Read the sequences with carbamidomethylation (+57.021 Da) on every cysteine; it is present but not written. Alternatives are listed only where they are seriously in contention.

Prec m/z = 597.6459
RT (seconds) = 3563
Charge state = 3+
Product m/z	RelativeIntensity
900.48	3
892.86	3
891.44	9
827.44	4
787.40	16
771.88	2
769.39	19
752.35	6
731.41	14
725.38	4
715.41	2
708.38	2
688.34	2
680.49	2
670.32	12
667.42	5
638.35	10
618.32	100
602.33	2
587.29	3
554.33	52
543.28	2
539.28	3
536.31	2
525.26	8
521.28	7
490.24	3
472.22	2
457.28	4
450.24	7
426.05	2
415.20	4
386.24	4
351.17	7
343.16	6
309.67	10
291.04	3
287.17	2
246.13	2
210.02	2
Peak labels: {"351.17": "y3 +M[Oxidation]GK", "450.24": "y4 +V", "521.28": "y5 +A", "618.32": "y6 +P", "309.67": "y6 2+", "731.41": "y7 +L", "891.44": "y8 +C", "543.28": "b5", "787.40": "b7 +LM", "900.48": "b8 +L", "287.17": "y3-CH4SO", "386.24": "y4-CH4SO", "457.28": "y5-CH4SO", "554.33": "y6-CH4SO", "667.42": "y7-CH4SO", "827.44": "y8-CH4SO", "525.26": "b5-H2O", "638.35": "b6-H2O", "769.39": "b7-H2O", "343.16": "int(IND)", "415.20": "int(PAVM[Oxidation])", "472.22": "int(PAVM[Oxidation]G)"}
Interpretation: VTINDLMLCLPAVM[Oxidation]GK
Estimated probability: 0.99
Other contenders: -
Molecular formula: C77H135N19O23S3
Monoisotopic mass: 1789.9140 Da
Backbone bonds with an ion: 8 of 15
Order not shown by the fragments: V1-D5, L6-M7, M14-K16

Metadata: Digestion protease: trypsin. Mass spectrometer used: Q Exactive.